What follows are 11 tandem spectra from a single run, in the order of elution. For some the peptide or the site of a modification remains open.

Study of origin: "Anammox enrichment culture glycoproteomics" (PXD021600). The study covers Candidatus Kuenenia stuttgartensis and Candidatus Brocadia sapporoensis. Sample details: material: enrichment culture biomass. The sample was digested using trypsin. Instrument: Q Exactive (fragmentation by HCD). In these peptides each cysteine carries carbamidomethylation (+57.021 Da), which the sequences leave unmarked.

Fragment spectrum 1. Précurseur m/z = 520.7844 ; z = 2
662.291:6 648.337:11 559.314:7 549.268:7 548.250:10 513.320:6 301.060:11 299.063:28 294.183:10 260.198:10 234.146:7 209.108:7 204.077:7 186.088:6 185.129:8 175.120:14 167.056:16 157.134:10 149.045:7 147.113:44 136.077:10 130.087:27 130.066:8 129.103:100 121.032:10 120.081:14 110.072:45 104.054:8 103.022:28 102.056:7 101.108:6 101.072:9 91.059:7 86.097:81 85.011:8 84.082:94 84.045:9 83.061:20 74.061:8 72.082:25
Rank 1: IAAHVGDMVK
Confidence: fairly high, 90%
Fragment matches: 72.082 is Imm-V | 84.082 is Imm-K-NH3 | 86.097 is Imm-L/I | 101.108 is Imm-K | 104.054 is Imm-M | 110.072 is Imm-H | 129.103 is y1-H2O | 130.087 is y1-NH3 | 147.113 is y1 | 157.134 is a2 | 185.129 is b2 | 549.268 is y5 | 648.337 is y6

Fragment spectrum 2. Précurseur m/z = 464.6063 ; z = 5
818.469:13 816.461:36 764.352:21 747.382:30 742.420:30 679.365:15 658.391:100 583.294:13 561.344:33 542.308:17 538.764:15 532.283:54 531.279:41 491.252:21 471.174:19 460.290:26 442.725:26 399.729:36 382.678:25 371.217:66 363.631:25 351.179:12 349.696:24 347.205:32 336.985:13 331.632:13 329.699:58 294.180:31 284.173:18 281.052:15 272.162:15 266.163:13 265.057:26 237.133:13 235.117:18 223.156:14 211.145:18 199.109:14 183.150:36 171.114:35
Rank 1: YPNM(+15.99)HDDFSTNPHSVNYHK
Confidence: low, 60%
Fragment matches: 266.163 is y2-H2O | 284.173 is y2 | 442.725 is y7++ | 491.252 is y8++ | 747.382 is y6 | 764.352 is y13-H2O++

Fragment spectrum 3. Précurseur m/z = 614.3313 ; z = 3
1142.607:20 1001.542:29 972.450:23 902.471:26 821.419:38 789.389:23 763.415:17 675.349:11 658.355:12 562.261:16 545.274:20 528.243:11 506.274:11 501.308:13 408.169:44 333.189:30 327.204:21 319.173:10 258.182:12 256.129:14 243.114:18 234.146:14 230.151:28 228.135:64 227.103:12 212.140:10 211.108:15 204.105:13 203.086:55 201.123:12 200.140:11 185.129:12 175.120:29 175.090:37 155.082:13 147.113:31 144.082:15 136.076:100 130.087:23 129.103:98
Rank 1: MAIPGTKPHNVQVSFSK
Confidence: fairly high, 90%
Fragment matches: 129.103 is y1-H2O | 130.087 is y1-NH3 | 147.113 is y1 | 175.090 is a2 | 203.086 is b2 | 234.146 is y2 | 763.415 is y14++ | 1142.607 is y10

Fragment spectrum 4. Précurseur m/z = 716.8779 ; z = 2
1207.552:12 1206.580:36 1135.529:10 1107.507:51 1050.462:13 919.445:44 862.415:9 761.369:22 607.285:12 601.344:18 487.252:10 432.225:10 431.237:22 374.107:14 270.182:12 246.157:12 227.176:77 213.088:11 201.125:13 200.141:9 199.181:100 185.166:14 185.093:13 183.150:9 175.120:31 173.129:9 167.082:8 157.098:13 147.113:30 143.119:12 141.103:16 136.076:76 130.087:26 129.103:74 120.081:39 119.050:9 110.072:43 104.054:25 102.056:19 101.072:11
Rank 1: IIVGMGTCGIGAGAR
Confidence: high, 99%
Fragment matches: 104.054 is Imm-M | 129.103 is VG-CO internal | 157.098 is VG internal | 175.120 is y1 | 199.181 is a2 | 227.176 is b2 | 246.157 is y2 | 270.182 is IVG internal | 431.237 is y5 | 601.344 is y7 | 761.369 is y8 | 862.415 is y9 | 919.445 is y10 | 1107.507 is y12 | 1206.580 is y13

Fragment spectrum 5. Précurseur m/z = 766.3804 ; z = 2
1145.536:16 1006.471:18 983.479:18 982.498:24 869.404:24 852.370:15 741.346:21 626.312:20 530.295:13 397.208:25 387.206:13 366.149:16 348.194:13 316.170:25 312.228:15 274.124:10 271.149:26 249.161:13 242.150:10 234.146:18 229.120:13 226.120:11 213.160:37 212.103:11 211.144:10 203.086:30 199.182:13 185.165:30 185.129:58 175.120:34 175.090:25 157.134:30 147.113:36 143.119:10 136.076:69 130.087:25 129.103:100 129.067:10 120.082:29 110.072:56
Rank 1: LAMAYIQDTQYSK
Confidence: high, 99%
Fragment matches: 129.103 is y1-H2O | 130.087 is y1-NH3 | 136.076 is Imm-Y | 147.113 is y1 | 157.134 is a2 | 175.090 is AM-CO internal | 185.129 is b2 | 203.086 is AM internal | 234.146 is y2 | 242.150 is IQ internal | 274.124 is AMA internal | 316.170 is b3 | 348.194 is AYI internal | 366.149 is MAY internal | 387.206 is b4 | 397.208 is y3 | 626.312 is y5 | 741.346 is y6 | 852.370 is y7-NH3 | 869.404 is y7 | 982.498 is y8

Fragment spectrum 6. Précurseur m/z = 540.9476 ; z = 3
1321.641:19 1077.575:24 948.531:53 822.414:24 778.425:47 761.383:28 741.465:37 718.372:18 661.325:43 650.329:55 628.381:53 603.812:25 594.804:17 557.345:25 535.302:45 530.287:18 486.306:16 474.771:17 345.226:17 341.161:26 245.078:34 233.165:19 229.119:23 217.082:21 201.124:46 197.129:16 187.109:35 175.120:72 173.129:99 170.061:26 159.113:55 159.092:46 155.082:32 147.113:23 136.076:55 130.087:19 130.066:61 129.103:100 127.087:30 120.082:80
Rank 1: VSIDEEGLKDNVFR
Confidence: high, 99%
Fragment matches: 120.082 is Imm-F | 159.113 is a2 | 173.129 is SI-CO internal | 175.120 is y1 | 187.109 is b2 | 201.124 is SI internal | 217.082 is DE-CO internal | 229.119 is ID internal | 245.078 is DE internal | 474.771 is y8++ | 530.287 is y9-H2O++ | 535.302 is y4 | 594.804 is y10-H2O++ | 603.812 is y10++ | 650.329 is y5 | 661.325 is y11++ | 761.383 is y13++ | 778.425 is y6 | 948.531 is y8 | 1077.575 is y9 | 1321.641 is y11

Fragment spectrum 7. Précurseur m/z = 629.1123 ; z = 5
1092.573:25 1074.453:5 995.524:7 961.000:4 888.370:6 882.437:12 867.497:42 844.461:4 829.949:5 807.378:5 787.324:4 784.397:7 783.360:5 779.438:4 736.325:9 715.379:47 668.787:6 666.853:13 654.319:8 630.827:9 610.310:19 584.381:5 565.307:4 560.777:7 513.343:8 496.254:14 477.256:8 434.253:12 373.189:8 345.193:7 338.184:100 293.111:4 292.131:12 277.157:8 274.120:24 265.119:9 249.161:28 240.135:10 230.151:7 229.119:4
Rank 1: IYEKEEEHYDFTKPLVEVRPGEDYR
Confidence: high, 99%
Fragment matches: 229.119 is VE internal | 230.151 is TK internal | 249.161 is a2 | 277.157 is b2 | 338.184 is y2 | 477.256 is y12+++ | 496.254 is y8++ | 560.777 is y9++ | 610.310 is y10++ | 666.853 is y11++ | 668.787 is b10++ | 715.379 is y12++ | 736.325 is y6 | 829.949 is y14++ | 961.000 is y16++

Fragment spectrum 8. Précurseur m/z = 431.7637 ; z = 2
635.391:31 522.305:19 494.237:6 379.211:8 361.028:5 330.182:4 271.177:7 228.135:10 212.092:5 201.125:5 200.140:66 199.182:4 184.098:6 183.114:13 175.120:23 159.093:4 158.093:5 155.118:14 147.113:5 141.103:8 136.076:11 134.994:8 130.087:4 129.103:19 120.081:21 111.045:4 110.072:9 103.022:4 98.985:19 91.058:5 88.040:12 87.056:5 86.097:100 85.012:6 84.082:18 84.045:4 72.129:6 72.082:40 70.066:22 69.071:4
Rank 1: NIISFLR
Confidence: fairly high, 85%
Fragment matches: 86.097 is Imm-L/I | 87.056 is a1 | 120.081 is Imm-F | 158.093 is y1-NH3 | 175.120 is y1 | 183.114 is IS-H2O internal | 200.140 is a2 | 201.125 is IS internal | 228.135 is b2 | 271.177 is y2-NH3 | 522.305 is y4 | 635.391 is y5

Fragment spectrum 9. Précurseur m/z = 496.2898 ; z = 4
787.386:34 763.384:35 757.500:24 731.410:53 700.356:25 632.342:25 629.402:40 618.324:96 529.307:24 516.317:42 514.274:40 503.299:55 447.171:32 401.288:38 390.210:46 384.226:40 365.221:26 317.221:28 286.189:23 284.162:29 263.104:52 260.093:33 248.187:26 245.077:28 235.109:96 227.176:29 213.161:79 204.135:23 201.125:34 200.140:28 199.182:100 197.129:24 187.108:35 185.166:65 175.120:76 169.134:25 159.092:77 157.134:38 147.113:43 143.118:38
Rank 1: IKNIVDELNGEKIDIIR
Confidence: fairly high, 90%
Fragment matches: 175.120 is y1 | 401.288 is y3 | 516.317 is y4 | 529.307 is y9++ | 629.402 is y5 | 757.500 is y6

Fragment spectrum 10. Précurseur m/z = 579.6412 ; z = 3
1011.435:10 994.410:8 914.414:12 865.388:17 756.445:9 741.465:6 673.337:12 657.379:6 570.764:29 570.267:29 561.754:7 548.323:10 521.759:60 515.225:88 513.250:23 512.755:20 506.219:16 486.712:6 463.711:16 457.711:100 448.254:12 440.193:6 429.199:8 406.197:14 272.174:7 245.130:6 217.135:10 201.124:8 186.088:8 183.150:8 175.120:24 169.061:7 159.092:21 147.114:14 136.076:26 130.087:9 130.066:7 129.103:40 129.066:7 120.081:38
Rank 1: KGQMVEPFAEAAFALK
Confidence: low, 60%
Fragment matches: 120.081 is Imm-F | 129.103 is y1-H2O | 130.087 is y1-NH3 | 147.114 is y1 | 673.337 is b6

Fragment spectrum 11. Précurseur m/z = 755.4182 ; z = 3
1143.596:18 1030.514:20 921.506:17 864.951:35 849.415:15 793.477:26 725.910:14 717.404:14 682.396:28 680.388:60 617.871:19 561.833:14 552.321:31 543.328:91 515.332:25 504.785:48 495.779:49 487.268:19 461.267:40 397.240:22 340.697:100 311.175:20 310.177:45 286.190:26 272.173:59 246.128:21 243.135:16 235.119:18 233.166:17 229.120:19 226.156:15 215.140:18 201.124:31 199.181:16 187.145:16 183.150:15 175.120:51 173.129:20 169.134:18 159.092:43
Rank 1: RSTVVHLQSLLESYDLLYK
Confidence: high, 99%
Fragment matches: 173.129 is TV-CO internal | 201.124 is TV internal | 215.140 is LE-CO internal | 229.120 is DL internal | 243.135 is LE internal | 310.177 is y2 | 340.697 is b6++ | 397.240 is b7++ | 461.267 is b8++ | 495.779 is b9-H2O++ | 504.785 is b9++ | 515.332 is a5 | 543.328 is b5 | 552.321 is b10-H2O++ | 617.871 is b11++ | 680.388 is b6 | 682.396 is b12++ | 725.910 is b13++ | 793.477 is b7 | 864.951 is b15++ | 921.506 is b16++ | 1030.514 is y8 | 1143.596 is y9